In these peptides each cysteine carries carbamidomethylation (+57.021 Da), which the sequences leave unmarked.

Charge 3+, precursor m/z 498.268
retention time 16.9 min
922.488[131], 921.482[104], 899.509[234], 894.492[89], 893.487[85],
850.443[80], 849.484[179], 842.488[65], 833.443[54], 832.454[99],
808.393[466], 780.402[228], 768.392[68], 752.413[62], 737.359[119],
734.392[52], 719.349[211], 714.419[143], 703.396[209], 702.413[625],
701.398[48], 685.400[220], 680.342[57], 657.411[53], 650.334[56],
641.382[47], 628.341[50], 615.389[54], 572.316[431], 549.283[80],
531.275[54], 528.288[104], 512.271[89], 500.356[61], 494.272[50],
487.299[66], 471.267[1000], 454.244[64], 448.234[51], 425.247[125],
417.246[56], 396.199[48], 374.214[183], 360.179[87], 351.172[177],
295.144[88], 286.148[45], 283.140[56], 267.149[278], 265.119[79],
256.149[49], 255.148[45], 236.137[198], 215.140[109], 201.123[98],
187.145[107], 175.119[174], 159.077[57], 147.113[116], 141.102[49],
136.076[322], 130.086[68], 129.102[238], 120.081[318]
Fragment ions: 175.119 (y1), 374.214 (y4), 471.267 (y5), 236.137 (y5 2+), 572.316 (y6), 685.400 (y7), 448.234 (b4), 549.283 (b5), 650.334 (b6), 737.359 (b7), 808.393 (b8), 921.482 (b9), 286.148 (y3-NH3), 454.244 (y5-NH3), 531.275 (b5-H2O), 719.349 (b7-H2O), 360.179 (b7-H2O 2+), 780.402 (a8), 893.487 (a9), 159.077 (int SA), 187.145 (int IT-CO), 215.140 (int IT), 120.081 (immonium F), 894.492 (a9 13C)
Putative peptide: RGFSTTSAITPAAGR - 99%
PTMs: none
Formula: C63H105N21O21
Backbone bonds with an ion: 9 of 14
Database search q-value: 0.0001
Species: Homo sapiens
Measured neutral mass: 1491.782 Da
Stretches of unproven order: R1-S4, A12-G14

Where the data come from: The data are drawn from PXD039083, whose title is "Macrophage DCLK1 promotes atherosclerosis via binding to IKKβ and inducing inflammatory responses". The biological material was derived from Homo sapiens. The sample: strain: HEK293T; material: cell lysate immunoprecipitate; genotype: Flag-DCLK1 overexpression; extract: co-immunoprecipitation. enzyme=trypsin. Note that the data were acquired on Q Exactive Plus with HCD fragmentation.